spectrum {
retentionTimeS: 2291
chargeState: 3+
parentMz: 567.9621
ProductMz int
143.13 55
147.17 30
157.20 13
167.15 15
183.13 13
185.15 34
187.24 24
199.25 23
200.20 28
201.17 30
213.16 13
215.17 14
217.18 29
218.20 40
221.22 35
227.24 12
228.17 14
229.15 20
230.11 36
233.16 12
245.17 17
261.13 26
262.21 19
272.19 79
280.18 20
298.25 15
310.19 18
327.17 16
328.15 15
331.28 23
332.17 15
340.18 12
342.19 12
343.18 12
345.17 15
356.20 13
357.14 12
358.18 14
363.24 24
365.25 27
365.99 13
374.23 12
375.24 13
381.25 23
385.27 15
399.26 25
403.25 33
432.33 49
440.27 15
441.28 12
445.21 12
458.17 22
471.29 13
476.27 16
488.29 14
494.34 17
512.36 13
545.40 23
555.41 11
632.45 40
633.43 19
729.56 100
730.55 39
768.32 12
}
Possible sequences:
#1 AAEMLLDNDPSITLAK, 99%
PTMs: none; Precursor mass error: -0.6 ppm; Protein: Protein disulfide-isomerase (LOC409911, A0A7M7TFL1); Location: 63-78; Taxon: Apis mellifera; Precursor neutral mass: 1700.864 Da; Order not shown by the fragments: L5-D9
Peak labels: 143.13: b2 | 147.17: y1 | 200.20: y2-H2O | 201.17: y2-NH3 | 218.20: y2 | 272.19: b3 | 331.28: y3 | 375.24: a4 | 403.25: b4 | 432.33: y4 | 488.29: a5 | 545.40: y5 | 632.45: y6 | 633.43: y6 13C | 729.56: y7 | 730.55: y7 13C

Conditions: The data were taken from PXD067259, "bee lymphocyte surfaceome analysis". Species of origin: Apis mellifera. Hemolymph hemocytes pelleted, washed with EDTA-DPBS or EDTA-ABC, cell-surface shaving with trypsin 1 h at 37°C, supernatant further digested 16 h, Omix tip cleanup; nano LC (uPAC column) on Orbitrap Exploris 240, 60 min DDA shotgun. Experimental condition: material: hemocytes; extract: cell-surface tryptic shaving peptides. The digest was prepared with trypsin. These are HCD spectra acquired on Orbitrap Exploris 240. Fragment m/z values are accurate only to about 0.5.